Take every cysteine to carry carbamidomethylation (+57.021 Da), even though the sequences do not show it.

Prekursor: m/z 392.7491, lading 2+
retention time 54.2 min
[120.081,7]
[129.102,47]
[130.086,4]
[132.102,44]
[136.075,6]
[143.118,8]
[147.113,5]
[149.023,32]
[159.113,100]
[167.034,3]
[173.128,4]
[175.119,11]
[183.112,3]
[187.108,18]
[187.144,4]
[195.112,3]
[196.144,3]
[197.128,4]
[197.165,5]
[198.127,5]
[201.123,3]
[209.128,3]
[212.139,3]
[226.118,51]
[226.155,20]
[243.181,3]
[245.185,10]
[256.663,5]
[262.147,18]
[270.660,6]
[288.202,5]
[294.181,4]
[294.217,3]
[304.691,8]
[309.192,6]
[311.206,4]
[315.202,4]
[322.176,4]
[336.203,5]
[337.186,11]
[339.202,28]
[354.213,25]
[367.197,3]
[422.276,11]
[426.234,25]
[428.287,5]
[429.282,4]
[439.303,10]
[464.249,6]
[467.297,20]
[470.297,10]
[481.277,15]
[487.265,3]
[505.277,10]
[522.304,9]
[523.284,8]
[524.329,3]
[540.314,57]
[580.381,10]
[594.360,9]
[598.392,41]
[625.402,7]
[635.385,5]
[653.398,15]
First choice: SVKPQIL - 0.80; anything else - 0.20
Precursor neutral mass: 783.484 Da
Fragment matches:
[120.081,7] (?)
[129.102,47] (?)
[130.086,4] (?)
[132.102,44] (y1)
[136.075,6] (?)
[143.118,8] (?)
[147.113,5] (?)
[149.023,32] (?)
[159.113,100] (a2)
[167.034,3] (?)
[173.128,4] (?)
[175.119,11] (?)
[183.112,3] (?)
[187.108,18] (b2)
[187.144,4] (?)
[195.112,3] (?)
[196.144,3] (?)
[197.128,4] (?)
[197.165,5] (?)
[198.127,5] (?)
[201.123,3] (?)
[209.128,3] (?)
[212.139,3] (?)
[226.118,51] (PQ internal)
[226.155,20] (KP internal)
[243.181,3] (?)
[245.185,10] (y2)
[256.663,5] (?)
[262.147,18] (b5-NH3^2)
[270.660,6] (b5^2)
[288.202,5] (?)
[294.181,4] (?)
[294.217,3] (?)
[304.691,8] (?)
[309.192,6] (?)
[311.206,4] (?)
[315.202,4] (b3)
[322.176,4] (?)
[336.203,5] (?)
[337.186,11] (?)
[339.202,28] (PQI internal)
[354.213,25] (KPQ internal)
[367.197,3] (?)
[422.276,11] (?)
[426.234,25] (?)
[428.287,5] (?)
[429.282,4] (?)
[439.303,10] (?)
[464.249,6] (?)
[467.297,20] (KPQI internal)
[470.297,10] (y4)
[481.277,15] (?)
[487.265,3] (?)
[505.277,10] (?)
[522.304,9] (b5-H2O)
[523.284,8] (b5-NH3)
[524.329,3] (?)
[540.314,57] (b5)
[580.381,10] (?)
[594.360,9] (?)
[598.392,41] (y5)
[625.402,7] (a6)
[635.385,5] (b6-H2O)
[653.398,15] (b6)

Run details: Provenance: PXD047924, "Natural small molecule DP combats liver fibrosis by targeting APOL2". This sample is of Homo sapiens origin. Conditions of this sample: strain: LX-2; material: hepatic stellate cells (live-cell labeling); comparison: 20 µM DP-PT probe versus 20 µM DP-PT probe plus 100 µM DP. Protease: trypsin. Spectra from Q Exactive, fragmentation method HCD.